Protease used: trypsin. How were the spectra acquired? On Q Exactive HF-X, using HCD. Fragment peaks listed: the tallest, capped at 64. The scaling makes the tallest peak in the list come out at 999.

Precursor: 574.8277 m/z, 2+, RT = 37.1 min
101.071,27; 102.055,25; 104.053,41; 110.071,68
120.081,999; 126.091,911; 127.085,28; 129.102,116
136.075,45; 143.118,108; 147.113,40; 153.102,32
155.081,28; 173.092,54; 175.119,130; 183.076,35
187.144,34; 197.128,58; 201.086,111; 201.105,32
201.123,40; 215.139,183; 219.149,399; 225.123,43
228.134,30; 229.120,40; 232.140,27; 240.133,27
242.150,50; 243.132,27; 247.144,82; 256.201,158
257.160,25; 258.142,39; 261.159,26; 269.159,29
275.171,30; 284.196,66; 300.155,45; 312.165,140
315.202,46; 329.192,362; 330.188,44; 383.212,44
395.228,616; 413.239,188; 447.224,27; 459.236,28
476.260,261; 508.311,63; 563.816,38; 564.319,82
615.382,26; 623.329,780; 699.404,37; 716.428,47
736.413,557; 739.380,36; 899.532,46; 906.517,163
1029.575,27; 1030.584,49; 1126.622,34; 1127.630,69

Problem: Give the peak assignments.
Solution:
175.119 y(1)
232.140 y(2)
329.192 y(3)
476.260 y(4)
623.329 y(5)
312.165 y(5)^2
736.413 y(6)
906.517 y(7)
243.132 b(2)
413.239 b(3)
459.236 y(4)-NH3
225.123 b(2)-H2O
395.228 b(3)-H2O
508.311 b(4)-H2O
102.055 a(1)
215.139 a(2)
127.085 internal-PG-CO
155.081 internal-PG
256.201 internal-LK(ac)-CO
261.159 internal-IF
284.196 internal-LK(ac)
120.081 imm F
126.091 imm K(ac)-NH3
143.118 imm K(ac)

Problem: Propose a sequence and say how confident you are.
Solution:
  ELK(ac)IFFPGR, probability 99%

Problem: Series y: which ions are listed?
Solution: y1, y2, y3, y4, y5, y6 and y7.

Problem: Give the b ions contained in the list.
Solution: b2 and b3.

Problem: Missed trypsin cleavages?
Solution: No site was missed.